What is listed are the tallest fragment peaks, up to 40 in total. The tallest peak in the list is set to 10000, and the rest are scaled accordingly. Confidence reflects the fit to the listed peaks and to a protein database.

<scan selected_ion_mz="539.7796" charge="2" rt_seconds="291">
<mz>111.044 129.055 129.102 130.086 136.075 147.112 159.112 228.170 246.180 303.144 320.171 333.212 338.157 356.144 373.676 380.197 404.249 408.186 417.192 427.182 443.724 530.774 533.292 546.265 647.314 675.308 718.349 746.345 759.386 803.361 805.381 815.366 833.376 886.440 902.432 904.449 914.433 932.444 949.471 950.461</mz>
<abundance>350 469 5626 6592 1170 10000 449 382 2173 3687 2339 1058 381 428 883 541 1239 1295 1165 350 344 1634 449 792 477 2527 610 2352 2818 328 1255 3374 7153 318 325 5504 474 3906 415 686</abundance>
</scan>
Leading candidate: YRPEEASVK
Estimated confidence: 0.99
Other possibilities: none close
Modifications: none
Formula: C47H75N13O16
Error: -0.8 ppm
Explained intensity: 95%
Backbone bonds with an ion: 6 of 8
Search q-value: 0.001
Organism: Dictyostelium discoideum
Neutral mass: 1077.545 Da
Residues whose order the peaks leave open: Y1-R2, P3-E4
Ions assigned: [(129.102, "y1-H2O"), (130.086, "y1-NH3"), (136.075, "Imm-Y"), (147.112, "y1"), (228.170, "y2-H2O"), (246.180, "y2"), (303.144, "b2-NH3"), (320.171, "b2"), (333.212, "y3"), (338.157, "b5++"), (356.144, "internal PEE"), (373.676, "b6++"), (380.197, "y7++"), (404.249, "y4"), (408.186, "b7-H2O++"), (417.192, "b7++"), (427.182, "internal PEEA"), (530.774, "prec-H2O++"), (533.292, "y5"), (546.265, "b4"), (647.314, "a5"), (675.308, "b5"), (718.349, "a6"), (746.345, "b6"), (759.386, "y7"), (805.381, "a7"), (815.366, "b7-H2O"), (833.376, "b7"), (904.449, "a8"), (914.433, "b8-H2O"), (932.444, "b8")]

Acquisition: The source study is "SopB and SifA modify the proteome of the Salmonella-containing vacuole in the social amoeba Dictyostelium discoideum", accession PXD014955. Organisms in this study: Dictyostelium discoideum and Salmonella enterica subsp. enterica serovar Typhimurium str. 14028S. Experimental condition: fraction: gel slice 7. Digestion: trypsin. The spectra come from Q Exactive, and fragmentation was by HCD.